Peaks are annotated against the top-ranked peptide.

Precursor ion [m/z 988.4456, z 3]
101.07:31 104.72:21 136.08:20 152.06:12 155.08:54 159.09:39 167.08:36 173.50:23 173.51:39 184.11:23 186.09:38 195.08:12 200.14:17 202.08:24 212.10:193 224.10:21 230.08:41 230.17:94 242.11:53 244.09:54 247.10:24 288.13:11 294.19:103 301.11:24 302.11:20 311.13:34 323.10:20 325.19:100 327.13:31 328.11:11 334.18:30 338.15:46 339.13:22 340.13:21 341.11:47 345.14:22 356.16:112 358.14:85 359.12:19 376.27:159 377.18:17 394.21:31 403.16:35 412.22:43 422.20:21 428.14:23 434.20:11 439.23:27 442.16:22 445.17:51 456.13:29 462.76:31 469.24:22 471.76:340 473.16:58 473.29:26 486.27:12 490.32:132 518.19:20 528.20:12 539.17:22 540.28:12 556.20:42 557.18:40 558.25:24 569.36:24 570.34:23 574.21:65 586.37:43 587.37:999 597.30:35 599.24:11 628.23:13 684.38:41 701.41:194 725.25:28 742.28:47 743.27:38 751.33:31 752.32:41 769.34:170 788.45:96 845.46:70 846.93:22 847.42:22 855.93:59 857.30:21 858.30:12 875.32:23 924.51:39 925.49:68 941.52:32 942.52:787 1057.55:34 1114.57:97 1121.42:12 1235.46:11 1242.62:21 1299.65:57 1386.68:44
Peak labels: immonium Q 101.07 | immonium Y 136.08 | internal PG 155.08 | immonium W 159.09 | internal NP-CO 184.11 | internal GQ 186.09 | a2 202.08 | internal NP 212.10 | internal PGS-H2O 224.10 | b2 230.08 | tag ion 230.17 | internal PGS 242.11 | internal DQ 244.09 | internal TW 288.13 | y3^2 294.19 | internal QGD 301.11 | internal WD 302.11 | internal PNL 325.19 | internal GDPG 327.13 | b3-H2O 340.13 | b3-NH3 341.11 | internal QDT 345.14 | internal PGSN 356.16 | b3 358.14 | internal DQD 359.12 | y1 376.27 | internal DTW 403.16 | internal PNLS 412.22 | internal NPNL 439.23 | a4 445.17 | b4-NH3 456.13 | y7-H2O^2 462.76 | internal PNLSG 469.24 | y7^2 471.76 | b4 473.16 | y2-NH3 473.29 | y2 490.32 | internal DTWD 518.19 | b5-H2O 556.20 | b5-NH3 557.18 | y3-H2O 569.36 | y3-NH3 570.34 | b5 574.21 | y3 587.37 | internal PNLSGQ 597.30 | y4-NH3 684.38 | y4 701.41 | b6-H2O 742.28 | b6-NH3 743.27 | y5 788.45 | y6 845.46 | y15-H2O^2 846.93 | y15-NH3^2 847.42 | y15^2 855.93 | b7-H2O 857.30 | b7 875.32 | y7-H2O 924.51 | y7-NH3 925.49 | y7 942.52 | y8 1057.55 | y9 1114.57 | b9-H2O 1121.42 | b10-H2O 1235.46 | y10 1242.62 | y11 1299.65 | y12 1386.68
Proposed peptide: NDQDTWDYTNPNLSGQGDPGSNPNK[+229.1629] (confidence 0.99)
Intensity explained: 85%; From protein: Heterogeneous nuclear ribonucleoprotein L (HNRNPL, P14866); Residues: 278-302; Organism: Homo sapiens; Precursor neutral mass: 2962.315 Da; Residues the ladder does not order: N1-D2, W6-D7, Y8-N10, P11-L13

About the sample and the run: The sample originates from Homo sapiens. Recorded for this sample: material: pituitary tumour tissue; clinical group: non-functioning pituitary tumour; extract: TiO2 phosphopeptide enrichment; tmt channels: non-invasive/non-recurrent (126), invasive (127, 129), recurrent (130); fraction: bRPLC fraction 4. Enzyme: trypsin. MS2 spectra: HCD, acquired on LTQ Orbitrap.